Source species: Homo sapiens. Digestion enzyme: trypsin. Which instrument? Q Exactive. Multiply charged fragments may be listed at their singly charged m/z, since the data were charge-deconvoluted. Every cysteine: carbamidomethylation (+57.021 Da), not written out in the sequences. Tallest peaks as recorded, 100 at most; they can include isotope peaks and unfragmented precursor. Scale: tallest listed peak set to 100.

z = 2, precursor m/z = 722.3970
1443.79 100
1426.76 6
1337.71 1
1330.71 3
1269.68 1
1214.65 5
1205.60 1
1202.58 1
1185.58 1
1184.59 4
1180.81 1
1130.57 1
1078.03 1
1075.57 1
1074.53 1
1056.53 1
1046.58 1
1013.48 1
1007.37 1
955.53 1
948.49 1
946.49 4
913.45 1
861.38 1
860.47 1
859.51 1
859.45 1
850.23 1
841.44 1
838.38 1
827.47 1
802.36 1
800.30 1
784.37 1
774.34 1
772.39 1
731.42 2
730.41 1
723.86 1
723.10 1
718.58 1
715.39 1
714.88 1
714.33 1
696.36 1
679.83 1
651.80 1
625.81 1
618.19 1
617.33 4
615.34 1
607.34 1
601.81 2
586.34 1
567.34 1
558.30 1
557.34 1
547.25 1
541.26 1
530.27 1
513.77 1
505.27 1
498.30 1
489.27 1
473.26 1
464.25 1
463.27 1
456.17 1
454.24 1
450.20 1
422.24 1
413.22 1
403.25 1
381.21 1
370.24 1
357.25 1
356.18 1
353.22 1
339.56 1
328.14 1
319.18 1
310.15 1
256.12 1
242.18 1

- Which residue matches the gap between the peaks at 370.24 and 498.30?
  Spacing 128.06 -> glutamine (Q), residue mass 128.06.

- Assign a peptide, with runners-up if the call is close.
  {"LKQQSELQSQVR": "99%"}

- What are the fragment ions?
  242.18 b2, 353.22 b3-NH3, 370.24 b3, 489.27 y4, 498.30 b4, 601.81 y10^2, 617.33 y5, 696.36 b6-H2O, 730.41 y6, 841.44 y7-H2O, 859.45 y7, 946.49 y8, 955.53 b8, 1056.53 y9-H2O, 1074.53 y9, 1184.59 y10-H2O, 1202.58 y10, 1269.68 b11, 1330.71 y11, 1443.79 precursor

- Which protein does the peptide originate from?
  LIM and SH3 domain protein 1 (LASP1, Q14847), residues 74 to 85.

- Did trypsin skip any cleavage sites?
  n = 1; after K2.

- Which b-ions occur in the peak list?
  b2, b3, b4, b8 and b11.

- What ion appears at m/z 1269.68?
  Assignment for m/z 1269.68: b11, i.e. the first 11 residues (LKQQSELQSQV), charge 1+.